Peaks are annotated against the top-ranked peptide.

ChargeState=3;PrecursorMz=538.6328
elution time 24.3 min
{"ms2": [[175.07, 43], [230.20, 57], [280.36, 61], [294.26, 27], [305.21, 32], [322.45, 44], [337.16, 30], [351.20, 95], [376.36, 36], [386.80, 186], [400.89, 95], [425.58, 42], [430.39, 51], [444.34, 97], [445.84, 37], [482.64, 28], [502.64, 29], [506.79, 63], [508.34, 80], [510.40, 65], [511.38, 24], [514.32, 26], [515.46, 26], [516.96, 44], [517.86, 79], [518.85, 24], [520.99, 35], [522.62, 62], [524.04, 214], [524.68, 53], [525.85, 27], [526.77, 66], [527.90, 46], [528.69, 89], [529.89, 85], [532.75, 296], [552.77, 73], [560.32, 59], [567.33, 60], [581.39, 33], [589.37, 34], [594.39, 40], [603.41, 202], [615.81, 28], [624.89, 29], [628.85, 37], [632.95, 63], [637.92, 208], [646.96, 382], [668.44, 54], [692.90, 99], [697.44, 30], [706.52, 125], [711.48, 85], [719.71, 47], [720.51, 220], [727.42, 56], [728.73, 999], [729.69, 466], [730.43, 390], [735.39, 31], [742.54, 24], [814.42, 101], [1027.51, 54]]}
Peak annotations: 175.07: y1 +R, 510.40: y4 +TSF, 567.33: y5 +G, 727.42: y6 +C(cam), 814.42: y7 +S, 1027.51: y10 +GGV, 514.32: y10 2+, 351.20: b3 2+ +(tmt)-K(tmt)GG, 400.89: b4 2+ +V, 444.34: b5 2+ +S, 552.77: b7 2+ +C(cam)G, 603.41: b8 2+ +T, 646.96: b9 2+ +S, 720.51: b10 2+ +F, 637.92: b9-H2O 2+, 711.48: b10-H2O 2+, 532.75: parent-H2O 3+, 511.38: y4 M+1
Top hit: (tmt)-K(tmt)GGVSC(cam)GTSFR
P(correct): 99%
Close rivals: none
Theoretical neutral mass: 1612.8761 Da
Precursor mass error: +0.3 ppm
Source protein: Wings apart-like protein homolog (WAPL, Q7Z5K2)
Position in protein: 339-349
Observed mass: 1612.877 Da
Stretches of unproven order: none

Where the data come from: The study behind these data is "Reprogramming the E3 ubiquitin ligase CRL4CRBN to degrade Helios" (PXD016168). Organism(s): Homo sapiens. Conditions of this sample: run type: fraction series; strain: Jurkat; material: cells; health: T-cell acute lymphoblastic leukemia cell line; time: 4 hours; tmt channels: vehicle (DMSO) x3, ALV1 1 µM, ALV2 1 µM; fraction: 17. The digesting enzyme was trypsin. Fragmentation was carried out by CID, with Orbitrap Fusion Lumos as the instrument. Fragments were measured at unit resolution, so match them within 0.5 m/z.